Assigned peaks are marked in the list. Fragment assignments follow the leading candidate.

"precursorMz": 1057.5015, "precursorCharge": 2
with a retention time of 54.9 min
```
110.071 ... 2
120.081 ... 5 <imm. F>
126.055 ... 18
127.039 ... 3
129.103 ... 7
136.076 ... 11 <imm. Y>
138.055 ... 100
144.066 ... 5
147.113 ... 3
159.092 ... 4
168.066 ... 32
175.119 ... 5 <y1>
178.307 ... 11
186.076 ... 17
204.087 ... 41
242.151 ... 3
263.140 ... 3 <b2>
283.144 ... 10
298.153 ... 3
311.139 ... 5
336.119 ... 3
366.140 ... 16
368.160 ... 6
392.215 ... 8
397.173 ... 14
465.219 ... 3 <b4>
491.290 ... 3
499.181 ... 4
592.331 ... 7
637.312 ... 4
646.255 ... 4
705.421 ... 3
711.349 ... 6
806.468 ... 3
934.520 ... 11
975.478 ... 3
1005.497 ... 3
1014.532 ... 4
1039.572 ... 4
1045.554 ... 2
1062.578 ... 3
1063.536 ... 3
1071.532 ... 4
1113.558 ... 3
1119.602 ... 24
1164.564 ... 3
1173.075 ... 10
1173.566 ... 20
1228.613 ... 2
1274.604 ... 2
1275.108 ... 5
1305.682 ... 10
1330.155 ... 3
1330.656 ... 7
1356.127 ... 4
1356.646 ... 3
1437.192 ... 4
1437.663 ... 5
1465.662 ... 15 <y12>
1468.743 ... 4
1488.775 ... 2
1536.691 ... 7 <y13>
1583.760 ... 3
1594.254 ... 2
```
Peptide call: YVMAIAPAQMAQFDEIC[Carbamidomethyl]R [highly likely, 90%]
Modified residues: carbamidomethylation on C17 | Calculated monoisotopic mass: 2112.9795 Da | Precursor mass error: +4.2 ppm | Intensity explained: 9% | Backbone bonds with an ion: 5 of 17 | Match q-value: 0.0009

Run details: Enzymatic digestion was performed using trypsin. The fragmentation method was HCD, and the measurements were made on Orbitrap Fusion Lumos.